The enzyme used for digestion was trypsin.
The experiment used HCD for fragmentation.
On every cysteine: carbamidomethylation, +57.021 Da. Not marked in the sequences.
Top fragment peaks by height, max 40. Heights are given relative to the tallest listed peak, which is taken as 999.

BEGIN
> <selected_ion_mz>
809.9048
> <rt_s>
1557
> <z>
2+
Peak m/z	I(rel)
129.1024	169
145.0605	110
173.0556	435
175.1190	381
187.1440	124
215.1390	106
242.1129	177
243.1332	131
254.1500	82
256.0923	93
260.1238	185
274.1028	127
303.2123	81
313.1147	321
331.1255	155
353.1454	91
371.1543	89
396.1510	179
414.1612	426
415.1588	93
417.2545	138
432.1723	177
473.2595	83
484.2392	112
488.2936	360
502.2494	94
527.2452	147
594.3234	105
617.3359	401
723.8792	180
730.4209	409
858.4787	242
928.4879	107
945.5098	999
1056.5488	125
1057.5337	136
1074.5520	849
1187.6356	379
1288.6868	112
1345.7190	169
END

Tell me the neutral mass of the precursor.
M = (m/z − 1.00728) × 2 = 1617.795 Da.

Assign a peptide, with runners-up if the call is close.
[+43.0058]-ETGTLESQLEANKR [99%]

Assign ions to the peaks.
175.12 → y_1 +R
303.21 → y_2 +K
417.25 → y_3 +N
488.29 → y_4 +A
617.34 → y_5 +E
730.42 → y_6 +L
858.48 → y_7 +Q
945.51 → y_8 +S
473.26 → y_8 2+
1074.55 → y_9 +E
1187.64 → y_10 +L
594.32 → y_10 2+
1288.69 → y_11 +T
723.88 → y_13 2+ +TG
173.06 → b_1 +[+43.0058]-E
274.10 → b_2 +T
331.13 → b_3 +G
432.17 → b_4 +T
928.49 → y_8-NH3
1056.55 → y_9-H2O
1057.53 → y_9-NH3
256.09 → b_2-H2O
313.11 → b_3-H2O
414.16 → b_4-H2O
527.25 → b_5-H2O
145.06 → a_1
187.14 → int. TL-CO
215.14 → int. TL
242.11 → int. TGT-H2O
243.13 → int. LE
260.12 → int. TGT

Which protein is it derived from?
Spectrin alpha chain, erythrocytic 1 (SPTA1, P02549), residues 2188 to 2201.

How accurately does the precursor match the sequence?
The theoretical m/z is 809.9052, which gives an error of -0.5 ppm.